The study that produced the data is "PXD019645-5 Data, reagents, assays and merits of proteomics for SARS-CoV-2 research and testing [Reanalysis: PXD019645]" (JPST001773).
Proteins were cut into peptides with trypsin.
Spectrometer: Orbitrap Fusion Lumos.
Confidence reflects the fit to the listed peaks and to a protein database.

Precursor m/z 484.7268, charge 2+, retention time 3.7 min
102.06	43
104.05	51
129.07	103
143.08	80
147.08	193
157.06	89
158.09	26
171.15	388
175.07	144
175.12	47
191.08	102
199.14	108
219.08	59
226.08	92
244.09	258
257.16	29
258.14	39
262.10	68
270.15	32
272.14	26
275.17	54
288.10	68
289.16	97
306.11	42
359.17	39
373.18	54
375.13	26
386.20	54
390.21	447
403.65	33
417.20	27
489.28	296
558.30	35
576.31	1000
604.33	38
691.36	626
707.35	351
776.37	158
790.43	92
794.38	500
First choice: SSSMSVTGGR
Certainty: 99%
Modified residues: none
Monoisotopic mass: 967.4393 Da
Explained intensity: 69%
Bond coverage: 7 of 9
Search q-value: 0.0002
Measured neutral mass: 967.439 Da
Fragment assignments:
m/z 175.12: y1
m/z 289.16: y3
m/z 390.21: y4
m/z 489.28: y5
m/z 576.31: y6
m/z 707.35: y7
m/z 794.38: y8
m/z 175.07: b2
m/z 262.10: b3
m/z 158.09: y1-NH3
m/z 272.14: y3-NH3
m/z 373.18: y4-NH3
m/z 558.30: y6-H2O
m/z 776.37: y8-H2O
m/z 157.06: b2-H2O
m/z 244.09: b3-H2O
m/z 375.13: b4-H2O
m/z 147.08: a2
m/z 191.08: internal-SM-CO
m/z 219.08: internal-SM
m/z 258.14: internal-VTG
m/z 288.10: internal-SSM-H2O
m/z 306.11: internal-SSM
m/z 104.05: immonium M